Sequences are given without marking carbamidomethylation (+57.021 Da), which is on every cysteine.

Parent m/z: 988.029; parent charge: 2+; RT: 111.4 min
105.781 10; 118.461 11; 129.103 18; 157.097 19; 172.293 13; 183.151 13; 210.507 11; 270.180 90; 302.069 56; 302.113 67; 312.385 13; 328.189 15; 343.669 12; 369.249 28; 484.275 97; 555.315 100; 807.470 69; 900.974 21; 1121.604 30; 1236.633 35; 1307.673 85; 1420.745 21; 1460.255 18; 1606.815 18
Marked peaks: b5 555.315 | b4 484.275 | b2 270.180 | y13 1307.673 | y7 807.470 | y12 1236.633 | y11 1121.604 | b3 369.249 | y18-H2O++ 900.974 | y14 1420.745 | b1 157.097 | y16 1606.815 | a1 129.103 | internal LVD 328.189
Call: (+43.01)-LLVDAIADGGAEPAHLEIK
Estimated confidence: 90%
Formula: C87H143N23O29
Theoretical neutral mass: 1974.0422 Da
Explained intensity: 74%
Cleavages seen: 9 of 18
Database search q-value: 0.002
Precursor neutral mass: 1974.043 Da
Residues the ladder does not order: G9-E12, P13-K19

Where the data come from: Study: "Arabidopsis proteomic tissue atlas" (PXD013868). Sample from Arabidopsis thaliana. The sample: strain: Columbia-0; genotype: wild type. Protease for the digest: trypsin. Fragmentation by HCD; spectra measured on Q Exactive HF.